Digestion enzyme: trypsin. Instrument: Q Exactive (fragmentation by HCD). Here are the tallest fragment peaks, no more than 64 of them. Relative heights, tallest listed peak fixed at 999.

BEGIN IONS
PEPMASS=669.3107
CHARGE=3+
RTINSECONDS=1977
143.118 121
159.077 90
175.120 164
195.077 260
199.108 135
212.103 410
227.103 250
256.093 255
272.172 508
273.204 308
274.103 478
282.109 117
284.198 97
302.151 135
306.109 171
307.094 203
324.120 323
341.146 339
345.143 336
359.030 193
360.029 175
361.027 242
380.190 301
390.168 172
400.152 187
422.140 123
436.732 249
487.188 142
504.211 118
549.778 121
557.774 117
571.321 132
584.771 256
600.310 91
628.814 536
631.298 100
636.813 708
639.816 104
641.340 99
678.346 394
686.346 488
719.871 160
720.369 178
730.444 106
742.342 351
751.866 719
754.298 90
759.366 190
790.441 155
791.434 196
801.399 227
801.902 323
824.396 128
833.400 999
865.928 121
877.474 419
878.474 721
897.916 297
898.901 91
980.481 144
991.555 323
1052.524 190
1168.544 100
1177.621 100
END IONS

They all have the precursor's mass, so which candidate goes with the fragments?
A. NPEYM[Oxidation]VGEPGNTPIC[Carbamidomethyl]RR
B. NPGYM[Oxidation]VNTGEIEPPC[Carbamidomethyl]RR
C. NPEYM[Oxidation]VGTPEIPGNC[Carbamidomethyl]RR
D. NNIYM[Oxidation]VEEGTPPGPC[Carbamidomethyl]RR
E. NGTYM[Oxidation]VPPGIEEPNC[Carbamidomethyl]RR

(C)

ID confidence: 99%
Matched peaks:
| m/z | ion |
|---|---|
| 833.400 | y14++ |
| 751.866 | y13++ |
| 628.814 | y11++ |
| 212.103 | b2 |
| 678.346 | y12++ |
| 742.342 | y6-NH3 |
| 341.146 | b3 |
| 324.120 | b3-NH3 |
| 801.902 | y14-CH4SO++ 13C |
| 380.190 | y6++ |
| 897.916 | y15++ |
| 195.077 | b2-NH3 |
| 436.732 | y7++ |
| 801.399 | y14-CH4SO++ |
| 759.366 | y6 |
| 720.369 | y13-CH4SO++ 13C |
| 390.168 | int. PEY |
| 175.120 | y1 |
| 719.871 | y13-CH4SO++ |
| 487.188 | b4-NH3 |
| 824.396 | y14-H2O++ |
| 549.778 | y9++ |
| 504.211 | b4 |
| 631.298 | y16+++ |
| 600.310 | y10++ |